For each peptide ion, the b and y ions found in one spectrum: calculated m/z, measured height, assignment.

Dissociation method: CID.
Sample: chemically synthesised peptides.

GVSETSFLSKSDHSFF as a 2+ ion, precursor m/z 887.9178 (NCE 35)
BEGIN PEAKS
• 313.155:2 y2
• 373.172:2 b4
• 474.219:4 b5
• 518.769:6 b10 2+
• 534.261:1 y9 2+
• 537.246:16 y4
• 561.251:3 b6
• 619.799:3 b12 2+
• 651.312:4 y11 2+
• 652.273:4 y5
• 688.328:52 b13 2+
• 701.836:20 y12 2+
• 708.320:10 b7
• 731.844:100 b14 2+
• 739.305:28 y6
• 766.357:15 y13 2+
• 805.378:85 b15 2+
• 809.873:28 y14 2+
• 821.404:17 b8
• 859.407:7 y15 2+
• 867.400:17 y7
• 908.436:7 b9
• 954.432:66 y8
• 1036.531:10 b10
• 1067.516:35 y9
• 1123.563:10 b11
• 1214.584:26 y10
• 1238.590:37 b12
• 1301.616:25 y11
• 1375.649:20 b13
• 1402.664:12 y12
• 1462.681:4 b14
• 1531.706:2 y13
END PEAKS

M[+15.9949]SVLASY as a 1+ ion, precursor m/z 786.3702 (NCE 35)
BEGIN PEAKS
• 235.075:9 b2
• 269.113:7 y2
• 334.143:47 b3
• 340.150:3 y3
• 447.227:44 b4
• 453.234:17 y4
• 518.264:71 b5
• 552.303:15 y5
• 605.296:100 b6
• 639.335:10 y6
END PEAKS

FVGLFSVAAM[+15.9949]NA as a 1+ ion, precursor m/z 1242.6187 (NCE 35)
BEGIN PEAKS
• 417.250:3 b4
• 422.170:3 y4
• 493.208:13 y5
• 564.318:9 b5
• 592.276:17 y6
• 651.350:9 b6
• 679.308:33 y7
• 750.419:34 b7
• 821.456:29 b8
• 826.376:21 y8
• 892.493:40 b9
• 939.460:7 y9
• 996.482:39 y10
• 1039.528:100 b10
• 1095.550:2 y11
• 1153.571:91 b11
END PEAKS

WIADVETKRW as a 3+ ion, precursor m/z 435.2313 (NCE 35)
BEGIN PEAKS
• 205.097:1 y1
• 295.674:11 y4 2+
• 300.171:9 b2
• 360.195:1 y5 2+
• 409.730:23 y6 2+
• 467.243:6 y7 2+
• 486.235:2 b4
• 502.762:100 y8 2+
• 550.298:3 b9 2+
• 559.304:21 y9 2+
END PEAKS

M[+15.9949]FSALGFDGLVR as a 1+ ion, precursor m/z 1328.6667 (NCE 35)
BEGIN PEAKS
• 444.293:100 y4
• 559.320:2 y5
• 706.388:2 y6
• 763.410:4 y7
• 876.494:5 y8
• 947.531:8 y9
• 1034.563:15 y10
• 1055.487:2 b10
• 1154.555:7 b11
• 1181.631:9 y11
END PEAKS

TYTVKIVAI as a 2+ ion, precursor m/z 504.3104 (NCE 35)
BEGIN PEAKS
• 203.139:13 y2
• 265.118:35 b2
• 302.207:3 y3
• 366.166:5 b3
• 415.292:2 y4
• 438.763:10 b8 2+
• 465.234:5 b4
• 543.386:9 y5
• 593.329:2 b5
• 642.455:13 y6
• 706.413:5 b6
• 743.503:100 y7
• 805.482:27 b7
• 876.519:30 b8
END PEAKS

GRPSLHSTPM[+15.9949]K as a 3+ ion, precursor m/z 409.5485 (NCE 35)
BEGIN PEAKS
• 147.113:6 y1
• 214.130:3 b2
• 311.183:29 b3
• 324.682:100 b6 2+
• 358.673:23 y6 2+
• 368.198:29 b7 2+
• 391.201:26 y3
• 398.215:94 b4
• 418.722:10 b8 2+
• 458.731:3 y8 2+
• 467.249:3 b9 2+
• 492.249:13 y4
• 507.258:13 y9 2+
• 511.299:48 b5
• 540.766:52 b10 2+
• 579.281:55 y5
• 648.358:6 b6
• 836.437:3 b8
END PEAKS

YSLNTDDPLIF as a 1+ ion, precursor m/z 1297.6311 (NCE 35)
BEGIN PEAKS
• 478.230:1 b4
• 489.307:10 y4
• 604.334:2 y5
• 694.304:6 b6
• 809.331:30 b7
• 820.409:2 y7
• 934.452:9 y8
• 1019.468:25 b9
• 1047.536:2 y9
• 1132.552:100 b10
END PEAKS

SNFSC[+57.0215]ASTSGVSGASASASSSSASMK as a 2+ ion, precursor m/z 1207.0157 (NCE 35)
BEGIN PEAKS
• 365.185:3 y3
• 436.222:3 y4
• 523.254:6 y5
• 596.213:1 b5
• 610.286:6 y6
• 667.250:5 b6
• 697.319:10 y7
• 736.338:3 y17 2+
• 754.282:3 b7
• 784.351:29 y8
• 855.388:20 y9
• 942.420:49 y10
• 989.428:6 y22 2+
• 999.384:3 b10
• 1013.457:23 y11
• 1032.944:13 y23 2+
• 1098.452:21 b11
• 1100.489:56 y12
• 1106.478:13 y24 2+
• 1171.526:15 y13
• 1185.484:10 b12
• 1228.547:41 y14
• 1242.505:2 b13
• 1313.543:14 b14
• 1315.579:100 y15
• 1400.575:7 b15
• 1414.648:11 y16
• 1471.669:49 y17
• 1558.701:37 y18
• 1629.681:8 b18
• 1659.749:19 y19
• 1716.713:4 b19
• 1746.781:23 y20
• 1803.745:2 b20
• 1817.818:11 y21
• 1890.777:1 b21
• 1977.849:4 y22
END PEAKS

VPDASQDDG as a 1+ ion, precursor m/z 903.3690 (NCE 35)
BEGIN PEAKS
• 312.155:4 b3
• 383.193:11 b4
• 434.152:4 y4
• 470.225:10 b5
• 521.184:7 y5
• 592.221:6 y6
• 598.283:26 b6
• 707.248:3 y7
• 713.310:73 b7
• 804.301:40 y8
• 828.337:100 b8
END PEAKS

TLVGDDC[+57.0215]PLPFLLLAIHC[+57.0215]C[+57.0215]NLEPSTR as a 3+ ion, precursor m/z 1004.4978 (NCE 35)
BEGIN PEAKS
• 314.207:2 b3
• 460.251:7 y4
• 589.294:2 y5
• 601.283:1 b6
• 637.274:1 y10 2+
• 729.335:1 y12 2+
• 761.313:5 b7
• 785.877:2 y13 2+
• 842.419:4 y14 2+
• 898.961:4 y15 2+
• 938.505:5 b17 2+
• 971.450:4 b9
• 972.495:4 y16 2+
• 976.452:7 y8
• 1021.022:19 y17 2+
• 1077.564:6 y18 2+
• 1126.090:100 y19 2+
• 1136.482:5 y9
• 1206.105:36 y20 2+
• 1212.100:6 b21 2+
• 1215.571:1 b11
• 1263.619:25 y21 2+
• 1273.541:2 y10
• 1276.621:1 b22 2+
• 1321.132:20 y22 2+
• 1328.656:2 b12
• 1349.643:85 y23 2+
• 1386.625:2 y11
• 1399.177:19 y24 2+
• 1419.187:1 b25 2+
END PEAKS

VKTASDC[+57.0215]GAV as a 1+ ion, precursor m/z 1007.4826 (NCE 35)
BEGIN PEAKS
• 400.255:2 b4
• 487.287:1 b5
• 521.202:4 y5
• 602.314:28 b6
• 608.234:9 y6
• 679.272:2 y7
• 762.345:32 b7
• 780.319:13 y8
• 819.367:22 b8
• 890.404:100 b9
• 908.414:20 y9
END PEAKS

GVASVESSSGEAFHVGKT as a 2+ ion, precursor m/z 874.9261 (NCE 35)
BEGIN PEAKS
• 305.182:20 y3
• 315.166:5 b4
• 404.250:27 y4
• 414.235:6 b5
• 541.309:59 y5
• 543.277:9 b6
• 603.791:2 y12 2+
• 630.309:7 b7
• 668.312:7 y13 2+
• 673.305:4 b14 2+
• 688.378:36 y6
• 717.341:18 b8
• 722.839:6 b15 2+
• 751.350:9 b16 2+
• 759.415:56 y7
• 761.363:51 y15 2+
• 796.881:77 y16 2+
• 804.373:10 b9
• 815.397:41 b17 2+
• 846.415:5 y17 2+
• 861.395:2 b10
• 888.457:8 y8
• 945.479:61 y9
• 990.437:12 b11
• 1032.511:62 y10
• 1061.475:19 b12
• 1119.543:53 y11
• 1206.575:85 y12
• 1208.543:21 b13
• 1335.618:97 y13
• 1345.602:59 b14
• 1434.686:16 y14
• 1444.670:100 b15
• 1501.692:14 b16
• 1521.718:5 y15
END PEAKS